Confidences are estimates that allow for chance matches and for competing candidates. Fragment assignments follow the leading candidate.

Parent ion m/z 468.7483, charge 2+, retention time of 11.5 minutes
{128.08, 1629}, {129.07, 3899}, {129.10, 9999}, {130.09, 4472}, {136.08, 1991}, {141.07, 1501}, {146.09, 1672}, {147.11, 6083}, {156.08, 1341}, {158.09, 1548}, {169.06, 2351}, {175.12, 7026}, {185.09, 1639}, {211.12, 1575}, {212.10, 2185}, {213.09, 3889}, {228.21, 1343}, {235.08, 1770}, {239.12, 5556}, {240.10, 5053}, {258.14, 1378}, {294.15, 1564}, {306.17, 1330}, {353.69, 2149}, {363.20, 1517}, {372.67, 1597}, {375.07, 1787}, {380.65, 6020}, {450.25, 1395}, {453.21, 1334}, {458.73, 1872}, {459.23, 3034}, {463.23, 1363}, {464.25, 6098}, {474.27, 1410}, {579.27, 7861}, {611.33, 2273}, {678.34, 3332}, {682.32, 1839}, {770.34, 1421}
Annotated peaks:
129.10  y1-18
130.09  y1-17
147.11  y1
185.09  a2
213.09  b2
258.14  y2-17
306.17  y5^2
463.23  b4
474.27  y4
611.33  y5
Proposed sequence: (+26.02)-EGIHAQQK - 60%
Neutral mass: 935.482 Da

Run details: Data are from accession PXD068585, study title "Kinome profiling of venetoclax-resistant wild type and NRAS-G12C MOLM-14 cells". Biological source: Homo sapiens. Experimental condition: strain: MOLM-14; material: cells; genotype: NRAS G12C; extract: multiplexed kinase inhibitor bead enrichment. Proteolysis was carried out with trypsin. Instrument = Q Exactive HF; fragmentation = HCD.